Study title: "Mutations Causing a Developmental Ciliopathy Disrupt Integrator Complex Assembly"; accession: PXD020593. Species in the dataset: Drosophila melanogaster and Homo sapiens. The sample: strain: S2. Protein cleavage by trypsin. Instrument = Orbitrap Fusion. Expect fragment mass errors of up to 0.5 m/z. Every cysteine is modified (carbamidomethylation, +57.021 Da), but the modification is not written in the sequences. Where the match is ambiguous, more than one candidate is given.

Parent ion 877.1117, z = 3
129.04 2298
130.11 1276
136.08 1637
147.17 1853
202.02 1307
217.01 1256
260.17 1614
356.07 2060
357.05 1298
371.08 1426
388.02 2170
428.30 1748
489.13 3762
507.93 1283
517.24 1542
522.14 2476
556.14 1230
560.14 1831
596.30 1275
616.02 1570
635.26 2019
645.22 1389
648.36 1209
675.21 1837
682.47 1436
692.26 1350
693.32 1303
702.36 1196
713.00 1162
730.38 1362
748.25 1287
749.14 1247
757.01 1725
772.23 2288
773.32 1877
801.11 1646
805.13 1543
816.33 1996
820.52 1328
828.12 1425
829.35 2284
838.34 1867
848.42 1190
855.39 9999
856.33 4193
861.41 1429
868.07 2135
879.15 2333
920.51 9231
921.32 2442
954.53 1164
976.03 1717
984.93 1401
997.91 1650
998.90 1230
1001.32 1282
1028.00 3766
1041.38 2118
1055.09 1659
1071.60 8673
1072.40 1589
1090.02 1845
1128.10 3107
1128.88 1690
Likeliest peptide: LEAHAIGKEDDDMYSVPLKEQLK
Match confidence: firm, 99%
Competing matches: -
PTMs: none; Elemental formula: C115H185N29O39S; Monoisotopic mass: 2628.3105 Da; Precursor mass error: +1.0 ppm; Matched intensity: 34%; Bond coverage: 13 of 22; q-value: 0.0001; Source protein: Exosome complex component 10 homolog (Rrp6, Q9VFF3); Precursor neutral mass: 2628.313 Da
Assigned peaks: 129.04 -> y1-H2O; 136.08 -> Y immonium; 147.17 -> y1; 260.17 -> y2; 388.02 -> y3; 428.30 -> y7 2+; 517.24 -> y4; 522.14 -> b5; 635.26 -> b6; 645.22 -> y5; 692.26 -> b7; 820.52 -> b8; 829.35 -> b15-H2O 2+; 838.34 -> b15 2+ or y7-NH3; 855.39 -> y7; 856.33 -> y7 M+1; 954.53 -> y8; 997.91 -> y17 2+; 1041.38 -> y9; 1090.02 -> y19 2+